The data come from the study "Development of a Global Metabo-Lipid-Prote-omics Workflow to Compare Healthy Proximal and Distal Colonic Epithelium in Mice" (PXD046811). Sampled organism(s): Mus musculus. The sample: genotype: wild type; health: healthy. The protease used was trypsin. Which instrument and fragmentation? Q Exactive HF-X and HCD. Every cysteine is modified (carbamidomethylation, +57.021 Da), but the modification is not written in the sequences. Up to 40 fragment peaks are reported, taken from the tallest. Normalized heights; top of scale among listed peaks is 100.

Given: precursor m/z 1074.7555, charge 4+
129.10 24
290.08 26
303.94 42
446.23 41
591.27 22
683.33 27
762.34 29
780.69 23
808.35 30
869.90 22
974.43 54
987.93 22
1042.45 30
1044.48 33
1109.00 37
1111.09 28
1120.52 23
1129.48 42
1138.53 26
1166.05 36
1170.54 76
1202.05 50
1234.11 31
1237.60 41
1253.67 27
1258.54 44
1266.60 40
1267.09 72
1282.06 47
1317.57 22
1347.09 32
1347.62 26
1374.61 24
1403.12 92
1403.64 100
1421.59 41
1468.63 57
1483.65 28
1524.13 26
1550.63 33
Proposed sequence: KTFPSLLVACDVCLCPYTSHGHCGLLSENGAFLAEESR
Certainty: 60%
Close rivals: other (40%)
Observed mass: 4294.993 Da
Peak labels:
591.27	y5
1266.60	y23(2+)
1267.09	y23(2+) M+1
1374.61	b37(3+)
1403.12	y25(2+)
Probable second peptide in the scan: IVSWLEYESSFSGEEMQK/2 at m/z 1074.99, with y7 808.35, y9 1042.45, y10 1129.48, y12 1421.59, y13 1550.63